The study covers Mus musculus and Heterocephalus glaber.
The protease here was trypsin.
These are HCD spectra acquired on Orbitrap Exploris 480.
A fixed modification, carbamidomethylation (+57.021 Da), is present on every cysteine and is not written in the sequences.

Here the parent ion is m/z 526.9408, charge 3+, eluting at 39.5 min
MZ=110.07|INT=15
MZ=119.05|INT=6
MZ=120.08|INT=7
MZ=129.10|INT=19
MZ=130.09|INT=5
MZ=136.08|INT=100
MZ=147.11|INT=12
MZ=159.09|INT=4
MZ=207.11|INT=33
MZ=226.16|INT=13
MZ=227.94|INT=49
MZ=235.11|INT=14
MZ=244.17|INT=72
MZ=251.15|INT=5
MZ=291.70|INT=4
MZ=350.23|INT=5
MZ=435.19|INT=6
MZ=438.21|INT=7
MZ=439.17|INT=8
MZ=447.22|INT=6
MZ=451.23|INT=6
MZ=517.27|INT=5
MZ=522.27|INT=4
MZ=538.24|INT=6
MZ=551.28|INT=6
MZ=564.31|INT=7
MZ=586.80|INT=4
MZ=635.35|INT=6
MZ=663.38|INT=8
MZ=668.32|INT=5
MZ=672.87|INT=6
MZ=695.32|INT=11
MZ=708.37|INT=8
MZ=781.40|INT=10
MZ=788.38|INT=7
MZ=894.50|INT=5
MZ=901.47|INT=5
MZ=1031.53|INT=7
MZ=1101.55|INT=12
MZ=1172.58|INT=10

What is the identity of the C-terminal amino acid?
Lysine, K.

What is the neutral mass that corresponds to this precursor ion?
The neutral mass is 1577.801 Da, from (m/z − 1.00728) × 3.

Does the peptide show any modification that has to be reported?
Yes (deamidation on N11).

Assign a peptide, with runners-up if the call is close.
YAAELHLVHWN[Deamidated]PK, probability 95%

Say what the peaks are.
136.08 (Imm-Y); 244.17 (y2); 207.11 (a2); 129.10 (y1-H2O); 110.07 (Imm-H); 235.11 (b2); 226.16 (y2-H2O); 147.11 (y1); 781.40 (y6); 439.17 (int. HWN[Deamidated]); 708.37 (y12^2+); 564.31 (y9-NH3^2+); 1031.53 (y8); 538.24 (int. VHWN[Deamidated]); 451.23 (int. AELH); 435.19 (b4); 672.87 (y11^2+); 894.50 (y7); 251.15 (int. LH); 130.09 (y1-NH3); 668.32 (b11^2+); 159.09 (Imm-W)

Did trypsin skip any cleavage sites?
No missed sites.

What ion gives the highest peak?
That's Imm-Y at m/z 136.08, in other words the immonium ion of tyrosine.

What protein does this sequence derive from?
Carbonic anhydrase 3 (Ca3, P16015, Mus musculus), residues 114 to 126 (other genes whose proteins hold it: 2).